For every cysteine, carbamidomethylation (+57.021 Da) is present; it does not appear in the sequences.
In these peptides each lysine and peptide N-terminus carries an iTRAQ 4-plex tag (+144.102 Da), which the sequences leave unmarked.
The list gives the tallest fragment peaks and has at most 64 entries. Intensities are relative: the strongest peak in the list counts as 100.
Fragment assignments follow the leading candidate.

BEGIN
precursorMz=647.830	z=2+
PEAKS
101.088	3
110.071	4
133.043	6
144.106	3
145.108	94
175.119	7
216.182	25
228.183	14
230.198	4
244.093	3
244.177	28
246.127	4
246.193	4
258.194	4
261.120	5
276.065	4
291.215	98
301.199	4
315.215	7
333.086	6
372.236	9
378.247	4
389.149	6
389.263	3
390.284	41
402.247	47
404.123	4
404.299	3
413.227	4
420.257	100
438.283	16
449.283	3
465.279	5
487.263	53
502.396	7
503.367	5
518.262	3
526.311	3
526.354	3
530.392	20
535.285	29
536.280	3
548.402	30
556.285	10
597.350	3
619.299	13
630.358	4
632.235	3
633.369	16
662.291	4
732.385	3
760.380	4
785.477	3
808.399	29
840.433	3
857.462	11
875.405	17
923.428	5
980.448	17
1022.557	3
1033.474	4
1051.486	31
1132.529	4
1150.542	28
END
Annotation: 291.22 y(1)+ +K, 420.26 y(2)+ +E, 535.29 y(3)+ +D, 808.40 y(5)+ +CL, 923.43 y(6)+ +D, 980.45 y(7)+ +G, 1051.49 y(8)+ +A, 244.18 b(1)+ +V, 315.22 b(2)+ +A, 372.24 b(3)+ +G, 487.26 b(4)+ +D, 760.38 b(6)+ +CL, 875.41 b(7)+ +D, 402.25 y(2)-H2O+, 518.26 y(3)-NH3+, 630.36 y(4)-H2O+, 1033.47 y(8)-H2O+, 216.18 a(1)+, 732.39 a(6)+, 244.09 internal AGD, 276.07 internal DC, 333.09 internal GDC, 389.15 internal DCL, 404.12 internal AGDC, 133.04 imm. C(cam), 145.11 whole tag
Sequence: VAGDCLDEK
Certainty: 99%
Other contenders: nothing close
Mods: only the fixed ones
Monoisotopic mass: 1293.6478 Da
From protein: Leucine-rich repeat-containing protein 59 (Lrrc59, Q922Q8)
Observed mass: 1293.645 Da
Residues the ladder does not order: C5-L6

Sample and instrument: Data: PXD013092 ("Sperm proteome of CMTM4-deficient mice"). Sample species: Mus musculus. Experimental condition: material: sperm; itraq mix: Cmtm4 knockout and wild type. Protein cleavage by trypsin. MS used: Q Exactive.